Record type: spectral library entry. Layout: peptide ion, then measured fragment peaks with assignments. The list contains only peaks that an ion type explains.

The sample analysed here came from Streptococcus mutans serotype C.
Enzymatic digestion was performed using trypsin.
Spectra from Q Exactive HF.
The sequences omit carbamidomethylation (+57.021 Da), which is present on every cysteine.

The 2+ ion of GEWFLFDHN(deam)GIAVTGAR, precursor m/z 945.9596
159.077 / 4% (a2)
159.091 / 69% (imm(W))
175.119 / 13% (y1)
187.071 / 3% (b2)
233.164 / 4% (internal-FL-CO)
253.093 / 7% (internal-DH)
261.159 / 8% (internal-FL)
303.176 / 4% (y3)
306.159 / 13% (internal-WF-CO)
334.154 / 11% (internal-WF)
355.139 / 4% (b3-H2O)
373.149 / 57% (b3)
387.197 / 4% (y4-NH3)
400.161 / 3% (internal-FDH)
404.225 / 17% (y4)
447.236 / 7% (internal-WFL)
492.223 / 16% (a4)
498.762 / 15% (y10++)
503.294 / 7% (y5)
520.218 / 23% (b4)
556.281 / 3% (y11++)
574.334 / 16% (y6)
605.307 / 9% (a5)
620.802 / 3% (y12-H2O++)
629.811 / 10% (y12++)
633.302 / 17% (b5)
686.351 / 15% (y13++)
687.410 / 3% (y7)
744.435 / 100% (y8)
759.884 / 11% (y14++)
841.453 / 15% (y9-H2O)
842.445 / 10% (y9-NH3)
844.421 / 4% (y15-NH3++)
852.930 / 4% (y15++)
853.429 / 7% (y15++ isotope)
859.462 / 78% (y9)
936.959 / 4% (prec-H2O++)
937.451 / 8% (prec-NH3++)
996.520 / 81% (y10)
1032.453 / 10% (b8)
1111.548 / 46% (y11)
1147.479 / 13% (b9)
1258.615 / 53% (y12)
1371.702 / 23% (y13)
1388.621 / 3% (b12)
Chance of being right: 0.99